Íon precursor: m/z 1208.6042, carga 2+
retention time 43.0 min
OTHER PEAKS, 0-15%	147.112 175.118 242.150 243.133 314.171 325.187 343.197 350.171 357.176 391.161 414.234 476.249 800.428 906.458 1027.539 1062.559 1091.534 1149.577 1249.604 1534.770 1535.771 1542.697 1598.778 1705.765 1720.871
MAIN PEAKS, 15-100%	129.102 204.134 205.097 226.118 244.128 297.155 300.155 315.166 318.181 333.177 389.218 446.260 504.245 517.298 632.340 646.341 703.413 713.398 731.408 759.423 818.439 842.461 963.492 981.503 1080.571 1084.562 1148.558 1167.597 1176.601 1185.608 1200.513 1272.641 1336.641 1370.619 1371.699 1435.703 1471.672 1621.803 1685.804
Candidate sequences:
* FGLADKVSYVSTGGGAM[Oxidation]LEAIEGK (confidence 99%)
Mods: oxidation on M17
Chemical formula: C106H170N26O36S
Monoisotopic mass: 2415.1992 Da
Bonds covered: 20 of 23
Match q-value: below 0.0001
Protein match: Phosphoglycerate kinase (pgk, A0A2D3L615)
Residues: 383-406
Order not shown by the fragments: F1-G2, G14-A16
Fragment annotation:
ion	m/z
y1 +K	147.11
y2 +G	204.13
y3 +E	333.18
y4 +I	446.26
y5 +A	517.30
y6 +E	646.34
y7 +L	759.42
y8 +M[Oxidation]	906.46
y11 +GGA	1091.53
y12 +G	1148.56
y13 +T	1249.60
y14 +S	1336.64
y15 +V	1435.70
y16 +Y	1598.78
y17 +S	1685.80
b2 +FG	205.10
b3 +L	318.18
b4 +A	389.22
b5 +D	504.25
b6 +K	632.34
b7 +V	731.41
b8 +S	818.44
b9 +Y	981.50
b10 +V	1080.57
b11 +S	1167.60
y1-H2O	129.10
y3-H2O	315.17
y8-CH4SO	842.46
y11-CH4SO	1027.54
y12-CH4SO	1084.56
y13-CH4SO	1185.61
y14-CH4SO	1272.64
y16-CH4SO	1534.77
y17-CH4SO	1621.80
y18-CH4SO	1720.87
b7-H2O	713.40
b8-H2O	800.43
b9-H2O	963.49
b10-H2O	1062.56
a5	476.25
a7	703.41
prec-CH4SO^2+	1176.60
internal GLA	242.15
internal LE	243.13
internal DK	244.13
internal LAD	300.16
internal LEA	314.17
internal DKV	343.20
internal VSY	350.17
internal GLAD	357.18
internal ADKV	414.23
y16-CH4SO iso1	1535.77

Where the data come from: Organism(s): Prevotella intermedia ATCC 25611 = DSM 20706. Sample conditions: strain: ATCC 25611; medium: brain-heart infusion and tryptic soy broth with hemin, vitamin K and cysteine; time: 24 h growth. Digestion of the proteins employed trypsin. The mass spectrometer was Orbitrap Fusion Lumos.